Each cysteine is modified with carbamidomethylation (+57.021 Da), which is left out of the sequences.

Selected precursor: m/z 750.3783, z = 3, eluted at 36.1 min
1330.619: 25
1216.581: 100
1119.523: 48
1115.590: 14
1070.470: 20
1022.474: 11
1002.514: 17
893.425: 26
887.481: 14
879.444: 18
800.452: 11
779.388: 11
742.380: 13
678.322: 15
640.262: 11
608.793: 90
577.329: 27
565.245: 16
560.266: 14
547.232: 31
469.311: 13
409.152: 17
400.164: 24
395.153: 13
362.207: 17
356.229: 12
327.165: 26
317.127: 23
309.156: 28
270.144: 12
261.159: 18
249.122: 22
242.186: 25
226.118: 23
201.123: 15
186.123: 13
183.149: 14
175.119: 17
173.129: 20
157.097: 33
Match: (+43.01)-LCTFILKNPPENSDSGTGKK
Confidence in the match: near certain, 99%
Chemical formula: C96H157N27O33S
Monoisotopic mass: 2248.1158 Da
Precursor mass error: -1.2 ppm
Source protein: Eukaryotic translation initiation factor 5 (EIF5, P55010)
Species: Homo sapiens
Precursor neutral mass: 2248.113 Da
Order taken from the database: T3-F4, L6-K7, S13-D14, S15-K20
Assignments: 157.097 [b1], 186.123 [int. GK], 242.186 [int. LK], 249.122 [int. TF], 261.159 [int. FI], 309.156 [int. NPP], 317.127 [b2], 356.229 [int. LKN], 362.207 [int. TFI], 400.164 [b3-H2O], 409.152 [int. CTF], 469.311 [int. ILKN], 547.232 [b4-H2O], 560.266 [y11^2+], 565.245 [b4], 577.329 [y6], 608.793 [y12^2+], 678.322 [b5], 779.388 [y8], 893.425 [y9], 1022.474 [y10], 1119.523 [y11], 1216.581 [y12], 1330.619 [y13]

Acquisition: The sample was sourced from Homo sapiens. The sample: material: lung tissue; clinical group: lung squamous cell carcinoma tumor; method: label-free LC-MS/MS, Q Exactive, basic reversed-phase fractionation; fraction: bRPLC fraction 07. The enzyme used for digestion was trypsin. The fragmentation method was HCD.